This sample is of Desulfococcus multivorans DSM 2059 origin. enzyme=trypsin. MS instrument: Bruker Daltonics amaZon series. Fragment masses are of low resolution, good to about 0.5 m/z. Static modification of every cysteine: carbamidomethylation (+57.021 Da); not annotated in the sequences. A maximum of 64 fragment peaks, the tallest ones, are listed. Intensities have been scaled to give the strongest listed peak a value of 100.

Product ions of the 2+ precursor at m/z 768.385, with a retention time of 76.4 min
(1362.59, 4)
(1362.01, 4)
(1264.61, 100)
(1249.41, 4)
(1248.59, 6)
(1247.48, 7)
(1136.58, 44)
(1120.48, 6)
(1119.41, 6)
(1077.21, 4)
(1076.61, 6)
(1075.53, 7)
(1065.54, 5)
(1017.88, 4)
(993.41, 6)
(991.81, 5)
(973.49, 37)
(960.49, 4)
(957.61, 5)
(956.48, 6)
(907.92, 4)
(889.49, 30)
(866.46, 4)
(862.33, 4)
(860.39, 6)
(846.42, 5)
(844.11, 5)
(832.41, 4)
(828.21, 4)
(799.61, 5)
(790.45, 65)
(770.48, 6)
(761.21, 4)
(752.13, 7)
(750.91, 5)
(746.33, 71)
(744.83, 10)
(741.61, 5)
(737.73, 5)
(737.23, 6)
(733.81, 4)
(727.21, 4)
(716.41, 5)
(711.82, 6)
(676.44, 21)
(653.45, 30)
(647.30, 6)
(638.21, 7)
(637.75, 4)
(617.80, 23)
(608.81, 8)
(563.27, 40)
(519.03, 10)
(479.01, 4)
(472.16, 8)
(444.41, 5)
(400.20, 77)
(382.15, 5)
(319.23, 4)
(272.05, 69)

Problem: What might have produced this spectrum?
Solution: MVACGGAVNIYQPR
Confidence in the match: 0.99
Close rivals: n/a

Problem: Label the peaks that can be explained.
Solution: 272.05 = y2, 382.15 = y3-H2O, 400.20 = y3, 519.03 = b5, 563.27 = y4, 617.80 = y11^2+, 647.30 = b7, 653.45 = y12^2+, 676.44 = y5, 746.33 = b8, 790.45 = y6, 832.41 = a9, 860.39 = b9, 889.49 = y7, 956.48 = b10-NH3, 960.49 = y8, 973.49 = b10, 1119.41 = b11-NH3, 1136.58 = b11, 1247.48 = b12-NH3, 1248.59 = b12-NH3 13C, 1264.61 = b12

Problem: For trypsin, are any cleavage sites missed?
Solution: Missed sites: 0.

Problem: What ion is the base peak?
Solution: m/z 1264.61 is b12: the first 12 residues (MVACGGAVNIYQ), charge 1+.

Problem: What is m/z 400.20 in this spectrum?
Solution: m/z 400.20: y3, the last 3 residues (QPR), charge 1+.